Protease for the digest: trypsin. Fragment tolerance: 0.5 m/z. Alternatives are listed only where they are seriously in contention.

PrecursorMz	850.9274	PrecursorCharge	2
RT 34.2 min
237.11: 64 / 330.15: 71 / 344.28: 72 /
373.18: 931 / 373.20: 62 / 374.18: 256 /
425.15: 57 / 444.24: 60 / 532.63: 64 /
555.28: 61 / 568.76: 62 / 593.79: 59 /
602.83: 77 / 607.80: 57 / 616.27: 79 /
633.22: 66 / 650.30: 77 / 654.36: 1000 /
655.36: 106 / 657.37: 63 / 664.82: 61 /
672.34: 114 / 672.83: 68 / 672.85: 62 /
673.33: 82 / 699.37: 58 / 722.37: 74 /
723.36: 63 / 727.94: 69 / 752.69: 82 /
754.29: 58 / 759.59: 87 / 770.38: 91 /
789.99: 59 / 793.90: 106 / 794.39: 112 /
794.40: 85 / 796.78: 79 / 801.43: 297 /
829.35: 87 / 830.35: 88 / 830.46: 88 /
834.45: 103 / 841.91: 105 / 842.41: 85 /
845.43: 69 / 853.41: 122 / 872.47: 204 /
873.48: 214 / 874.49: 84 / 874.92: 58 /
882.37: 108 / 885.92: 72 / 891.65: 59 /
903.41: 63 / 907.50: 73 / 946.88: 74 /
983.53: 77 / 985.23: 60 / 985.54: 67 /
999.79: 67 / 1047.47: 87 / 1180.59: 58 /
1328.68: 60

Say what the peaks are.
373.18 is y3 +PEK, 654.36 is y6 +PLA, 801.43 is y7 +F, 872.47 is y8 +A, 672.34 is y11 2+ +NDK(gg), 829.35 is b6, 1047.47 is b8 +AF, 1328.68 is b11 +PLA, 770.38 is y13-H2O 2+, 882.37 is b7-H2O, 330.15 is a3, 841.91 is precursor-H2O 2+, 655.36 is y6 M+1

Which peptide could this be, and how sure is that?
- (ac)-TDVNDK(gg)AFPLAPEK, 0.99

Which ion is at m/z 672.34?
The ion y11 2+ accounts for m/z 672.34: the last 11 residues (NDKAFPLAPEK), charge 2+.

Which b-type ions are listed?
b6, b8 and b11.